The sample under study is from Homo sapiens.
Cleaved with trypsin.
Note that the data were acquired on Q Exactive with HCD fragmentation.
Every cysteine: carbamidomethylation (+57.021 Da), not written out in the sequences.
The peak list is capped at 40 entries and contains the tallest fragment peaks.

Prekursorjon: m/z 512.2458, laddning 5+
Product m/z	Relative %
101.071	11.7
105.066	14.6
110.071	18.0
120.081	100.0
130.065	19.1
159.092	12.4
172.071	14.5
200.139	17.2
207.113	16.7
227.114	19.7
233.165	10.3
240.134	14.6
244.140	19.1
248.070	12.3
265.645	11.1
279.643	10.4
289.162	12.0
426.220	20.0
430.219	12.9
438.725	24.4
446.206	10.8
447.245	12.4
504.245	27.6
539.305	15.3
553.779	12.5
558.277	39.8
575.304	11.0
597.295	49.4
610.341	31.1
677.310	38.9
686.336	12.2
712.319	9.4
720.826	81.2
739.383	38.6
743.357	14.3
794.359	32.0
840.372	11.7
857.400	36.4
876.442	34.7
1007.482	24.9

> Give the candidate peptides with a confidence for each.
SRWQQGNIFSCSVMHEALHNR
Confidence: high

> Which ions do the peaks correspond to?
mz,ion
101.071,Q immonium
110.071,H immonium
120.081,F immonium
159.092,W immonium
172.071,internal-GN
227.114,b2-NH3
244.140,b2
248.070,internal-SC
279.643,b4 2+
289.162,y2
426.220,y3
430.219,b3
438.725,y7 2+
504.245,y8 2+
539.305,y4
553.779,y9 2+
558.277,b4
597.295,y10 2+
610.341,y5
677.310,y11 2+
686.336,b5
712.319,y12-NH3 2+
720.826,y12 2+
739.383,y6
743.357,b6
794.359,y13 2+
840.372,b7-NH3
857.400,b7
876.442,y7
1007.482,y8

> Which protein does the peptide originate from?
Immunoglobulin heavy constant gamma 3 (IGHG3, P01860), residues 345 to 365.

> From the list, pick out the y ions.
y2, y3, y4, y5, y6, y7, y8, y9, y10, y11, y12 and y13.

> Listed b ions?
b2, b3, b4, b5, b6 and b7.